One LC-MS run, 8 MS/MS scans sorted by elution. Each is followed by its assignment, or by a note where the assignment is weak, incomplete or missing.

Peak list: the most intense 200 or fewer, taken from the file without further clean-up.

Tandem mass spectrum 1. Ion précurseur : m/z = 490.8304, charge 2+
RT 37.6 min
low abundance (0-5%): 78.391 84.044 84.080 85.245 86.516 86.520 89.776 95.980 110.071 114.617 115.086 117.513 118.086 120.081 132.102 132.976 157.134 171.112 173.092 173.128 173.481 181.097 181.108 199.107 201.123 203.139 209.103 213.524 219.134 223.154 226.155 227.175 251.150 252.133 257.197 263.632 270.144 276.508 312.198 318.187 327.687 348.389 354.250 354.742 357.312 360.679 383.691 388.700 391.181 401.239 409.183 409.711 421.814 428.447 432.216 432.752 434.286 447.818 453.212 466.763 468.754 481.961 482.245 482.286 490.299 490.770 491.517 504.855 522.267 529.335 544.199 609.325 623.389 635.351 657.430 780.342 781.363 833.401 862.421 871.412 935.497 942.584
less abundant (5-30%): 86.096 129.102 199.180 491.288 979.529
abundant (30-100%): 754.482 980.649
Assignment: LLPKKPTAI
Estimated confidence: 0.98
Molecular formula: C47H85N11O11
Theoretical neutral mass: 979.6430 Da
Protein's organism: Homo sapiens
Annotated peaks: 84.080 [immonium K-NH3] | 86.096 [immonium L/I] | 132.102 [y1] | 199.180 [a2] | 203.139 [y2] | 227.175 [b2] | 252.133 [int PTA-H2O] | 270.144 [int PTA] | 354.250 [int PKK] | 401.239 [y4] | 434.286 [y8^2+] | 529.335 [y5] | 623.389 [int PKKPTA] | 657.430 [y6] | 754.482 [y7] | 980.649 [prec]

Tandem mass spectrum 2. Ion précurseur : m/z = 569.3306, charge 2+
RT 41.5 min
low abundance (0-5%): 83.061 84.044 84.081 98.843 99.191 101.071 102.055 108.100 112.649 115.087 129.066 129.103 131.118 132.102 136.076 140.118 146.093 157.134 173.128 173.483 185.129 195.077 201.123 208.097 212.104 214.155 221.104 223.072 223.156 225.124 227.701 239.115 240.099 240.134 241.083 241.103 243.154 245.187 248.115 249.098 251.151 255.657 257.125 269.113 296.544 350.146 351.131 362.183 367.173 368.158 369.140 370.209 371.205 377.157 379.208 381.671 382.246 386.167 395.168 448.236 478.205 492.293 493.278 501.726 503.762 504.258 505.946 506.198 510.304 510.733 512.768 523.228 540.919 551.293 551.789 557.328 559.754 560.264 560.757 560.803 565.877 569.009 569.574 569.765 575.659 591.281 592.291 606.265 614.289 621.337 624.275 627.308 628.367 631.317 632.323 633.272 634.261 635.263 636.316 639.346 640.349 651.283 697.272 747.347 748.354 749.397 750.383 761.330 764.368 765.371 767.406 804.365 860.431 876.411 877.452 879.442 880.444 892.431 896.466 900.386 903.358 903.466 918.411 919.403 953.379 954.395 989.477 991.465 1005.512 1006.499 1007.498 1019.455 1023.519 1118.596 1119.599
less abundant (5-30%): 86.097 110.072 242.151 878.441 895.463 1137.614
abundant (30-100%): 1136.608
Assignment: unidentified

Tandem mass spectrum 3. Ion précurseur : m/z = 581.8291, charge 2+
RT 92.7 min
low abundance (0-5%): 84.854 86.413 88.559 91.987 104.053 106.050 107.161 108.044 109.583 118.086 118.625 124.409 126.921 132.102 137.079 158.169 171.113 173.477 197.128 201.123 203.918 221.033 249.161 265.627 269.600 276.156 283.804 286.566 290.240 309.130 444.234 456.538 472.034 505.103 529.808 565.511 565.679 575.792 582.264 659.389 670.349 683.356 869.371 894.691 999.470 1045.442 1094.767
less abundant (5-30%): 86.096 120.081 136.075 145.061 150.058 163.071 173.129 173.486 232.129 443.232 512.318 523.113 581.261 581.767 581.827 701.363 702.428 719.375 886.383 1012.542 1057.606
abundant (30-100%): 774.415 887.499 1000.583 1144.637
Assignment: RLIEFDILGS
Estimated confidence: 0.95
Molecular formula: C53H87N13O16
Theoretical neutral mass: 1161.6394 Da
Protein's organism: Homo sapiens
Annotated peaks: 86.096 [immonium L/I] | 106.050 [y1] | 120.081 [immonium F] | 145.061 [y2-H2O] | 163.071 [y2] | 171.113 [int LG] | 276.156 [y3] | 512.318 [b4] | 581.827 [prec^2+] | 659.389 [b5] | 774.415 [b6] | 887.499 [b7] | 1000.583 [b8] | 1057.606 [b9]

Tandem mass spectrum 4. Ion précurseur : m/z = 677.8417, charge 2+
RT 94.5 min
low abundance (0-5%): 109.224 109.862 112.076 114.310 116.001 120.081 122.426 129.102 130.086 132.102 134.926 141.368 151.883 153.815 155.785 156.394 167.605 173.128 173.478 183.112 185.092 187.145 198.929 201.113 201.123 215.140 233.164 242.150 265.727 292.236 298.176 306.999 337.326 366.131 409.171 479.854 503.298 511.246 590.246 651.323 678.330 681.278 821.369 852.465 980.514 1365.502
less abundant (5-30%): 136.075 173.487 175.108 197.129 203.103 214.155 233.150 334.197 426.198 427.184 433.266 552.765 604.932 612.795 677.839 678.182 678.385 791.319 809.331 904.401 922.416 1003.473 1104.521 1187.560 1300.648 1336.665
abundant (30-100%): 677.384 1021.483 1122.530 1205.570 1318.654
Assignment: QLSDYSDIVTTL
Estimated confidence: 0.99
Molecular formula: C59H95N13O23
Theoretical neutral mass: 1353.6664 Da
Protein's organism: Homo sapiens
Annotated peaks: 132.102 [y1] | 136.075 [immonium Y] | 173.128 [int LS-CO] | 175.108 [int TT-CO] | 183.112 [int LS-H2O] | 185.092 [int TT-H2O] | 201.123 [int LS] | 203.103 [int TT] | 214.155 [a2] | 215.140 [y2-H2O] | 233.150 [y2] | 242.150 [b2] | 334.197 [y3] | 366.131 [int SDY] | 426.198 [b4-H2O] | 427.184 [b4-NH3] | 433.266 [y4] | 590.246 [b5-NH3] | 677.839 [prec^2+] | 791.319 [b7-H2O] | 809.331 [b7] | 904.401 [b8-H2O] | 922.416 [b8] | 1003.473 [b9-H2O] | 1021.483 [b9] | 1104.521 [b10-H2O] | 1122.530 [b10] | 1205.570 [b11-H2O]

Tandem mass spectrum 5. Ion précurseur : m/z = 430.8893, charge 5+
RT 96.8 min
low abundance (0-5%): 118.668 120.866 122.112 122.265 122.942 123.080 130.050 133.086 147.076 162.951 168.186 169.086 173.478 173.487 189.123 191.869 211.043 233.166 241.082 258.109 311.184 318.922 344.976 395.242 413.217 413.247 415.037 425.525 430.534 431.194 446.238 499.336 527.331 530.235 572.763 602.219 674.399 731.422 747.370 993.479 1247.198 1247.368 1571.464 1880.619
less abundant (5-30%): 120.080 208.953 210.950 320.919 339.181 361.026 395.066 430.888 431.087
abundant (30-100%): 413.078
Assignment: no reliable match

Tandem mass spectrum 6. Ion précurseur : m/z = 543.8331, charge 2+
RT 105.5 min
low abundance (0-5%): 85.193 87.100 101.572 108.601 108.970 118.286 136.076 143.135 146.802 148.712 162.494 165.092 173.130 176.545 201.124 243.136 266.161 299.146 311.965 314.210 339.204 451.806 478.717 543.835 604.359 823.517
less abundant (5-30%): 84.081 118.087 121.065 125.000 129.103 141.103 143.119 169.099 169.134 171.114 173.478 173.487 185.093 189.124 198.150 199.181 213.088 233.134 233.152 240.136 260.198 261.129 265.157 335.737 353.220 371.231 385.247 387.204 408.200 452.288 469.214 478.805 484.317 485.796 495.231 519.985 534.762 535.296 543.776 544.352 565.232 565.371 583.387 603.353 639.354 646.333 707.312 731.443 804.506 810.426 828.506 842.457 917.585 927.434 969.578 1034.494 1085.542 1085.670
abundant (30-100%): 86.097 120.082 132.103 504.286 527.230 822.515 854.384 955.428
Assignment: VASIIVPAAFV
Estimated confidence: 0.95
Molecular formula: C53H87N11O13
Theoretical neutral mass: 1085.6485 Da
Protein's organism: Homo sapiens
Annotated peaks: 86.097 [immonium L/I] | 87.100 [immonium L/I isotope] | 118.087 [y1] | 120.082 [immonium F] | 141.103 [int PA-CO] | 143.119 [a2] | 169.099 [int PA] | 171.114 [b2] | 173.130 [int SI-CO] | 201.124 [int SI] | 240.136 [b3-H2O] | 265.157 [y2] | 266.161 [y2 isotope] | 314.210 [int SII] | 339.204 [int VPAA] | 353.220 [b4-H2O] | 371.231 [b4] | 385.247 [int ASII] | 387.204 [int PAAF] | 484.317 [b5] | 504.286 [y5] | 543.835 [prec^2+] | 565.371 [b6-H2O] | 583.387 [b6] | 603.353 [y6] | 604.359 [y6 isotope] | 804.506 [b9-H2O] | 822.515 [b9] | 823.517 [b9 isotope] | 969.578 [b10]
Further peaks fit a co-eluting peptide: M[Oxidation]LFSPDFTL/2 at m/z 543.76, with 132.103 [y1] | 233.152 [y2] | 261.129 [b2] | 408.200 [b3] | 495.231 [b4] | 707.312 [b6] | 854.384 [b7] | 955.428 [b8]

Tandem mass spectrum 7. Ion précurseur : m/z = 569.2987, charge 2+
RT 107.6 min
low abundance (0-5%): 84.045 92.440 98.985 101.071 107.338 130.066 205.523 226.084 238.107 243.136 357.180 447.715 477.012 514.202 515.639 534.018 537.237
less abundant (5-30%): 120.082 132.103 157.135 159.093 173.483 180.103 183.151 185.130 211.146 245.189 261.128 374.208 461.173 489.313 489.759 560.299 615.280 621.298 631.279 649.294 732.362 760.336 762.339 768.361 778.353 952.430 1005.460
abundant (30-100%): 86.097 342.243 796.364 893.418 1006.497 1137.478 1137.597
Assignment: LM[Oxidation]SSDVFPLL
Estimated confidence: 0.95
Molecular formula: C52H84N10O16S
Theoretical neutral mass: 1136.5787 Da
Protein's organism: Homo sapiens
Annotated peaks: 86.097 [immonium L/I] | 120.082 [immonium F] | 132.103 [y1] | 183.151 [int PL-CO] | 211.146 [int PL] | 245.189 [y2] | 261.128 [b2] | 342.243 [y3] | 489.313 [y4] | 560.299 [prec-H2O^2+] | 621.298 [a6] | 631.279 [b6-H2O] | 649.294 [b6] | 732.362 [b7-CH4SO] | 778.353 [b7-H2O] | 796.364 [b7] | 893.418 [b8] | 1006.497 [b9] | 1137.597 [prec]

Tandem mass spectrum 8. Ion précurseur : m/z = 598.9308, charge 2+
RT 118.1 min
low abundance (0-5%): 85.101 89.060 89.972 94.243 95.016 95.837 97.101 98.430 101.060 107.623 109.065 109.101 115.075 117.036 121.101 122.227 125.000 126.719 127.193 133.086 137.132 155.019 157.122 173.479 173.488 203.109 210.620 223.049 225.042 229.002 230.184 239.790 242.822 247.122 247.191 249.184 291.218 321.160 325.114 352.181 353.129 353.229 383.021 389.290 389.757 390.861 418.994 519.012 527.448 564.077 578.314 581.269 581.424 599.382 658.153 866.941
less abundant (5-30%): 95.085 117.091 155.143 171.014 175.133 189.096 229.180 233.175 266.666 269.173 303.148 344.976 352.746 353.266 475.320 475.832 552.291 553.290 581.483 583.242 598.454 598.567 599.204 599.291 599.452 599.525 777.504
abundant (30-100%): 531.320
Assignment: no reliable match

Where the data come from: The sample was sourced from Homo sapiens. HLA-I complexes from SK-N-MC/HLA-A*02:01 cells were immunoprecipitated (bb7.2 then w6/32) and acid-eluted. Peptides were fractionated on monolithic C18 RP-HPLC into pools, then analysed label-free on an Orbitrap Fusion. Recorded for this sample: run type: fraction series; strain: SK-N-MC expressing HLA-A*02:01; material: cells; health: Ewing sarcoma; treatment: untreated; extract: HLA class I peptides (bb7.2 immunoprecipitation); fraction: 6. Peptides analyzed as is, no protease digest. The experiment used Orbitrap Fusion as its mass spectrometer.